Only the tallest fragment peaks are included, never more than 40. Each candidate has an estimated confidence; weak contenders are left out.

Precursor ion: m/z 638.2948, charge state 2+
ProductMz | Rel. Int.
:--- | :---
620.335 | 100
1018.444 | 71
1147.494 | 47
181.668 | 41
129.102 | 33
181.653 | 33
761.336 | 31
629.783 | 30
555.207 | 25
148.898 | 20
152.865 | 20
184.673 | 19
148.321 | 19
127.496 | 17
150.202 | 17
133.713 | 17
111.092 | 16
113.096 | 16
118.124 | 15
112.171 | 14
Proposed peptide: KEGEAGEDEVGR, 90%
Calculated monoisotopic mass: 1274.5739 Da | Precursor mass error: +0.9 ppm | Intensity explained: 30% | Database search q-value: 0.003 | Protein: Ribosome-recycling factor (frr, P9WGY1) | Location: 144-155 | Protein's organism: Mycobacterium tuberculosis | Neutral mass: 1274.575 Da | Stretches of unproven order: G3-A5, G6-R12
Annotation:
629.783: p-NH3++
761.336: y7+
1018.444: y10+
1147.494: y11+

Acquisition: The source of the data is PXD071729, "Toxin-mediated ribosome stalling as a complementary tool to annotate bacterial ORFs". Derived from Mycobacterium tuberculosis H37Rv. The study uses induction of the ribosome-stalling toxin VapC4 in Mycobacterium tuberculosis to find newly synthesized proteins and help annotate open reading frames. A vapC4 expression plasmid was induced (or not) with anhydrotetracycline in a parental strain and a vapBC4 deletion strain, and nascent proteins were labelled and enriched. Digested with trypsin. The measurements were made on Orbitrap Eclipse.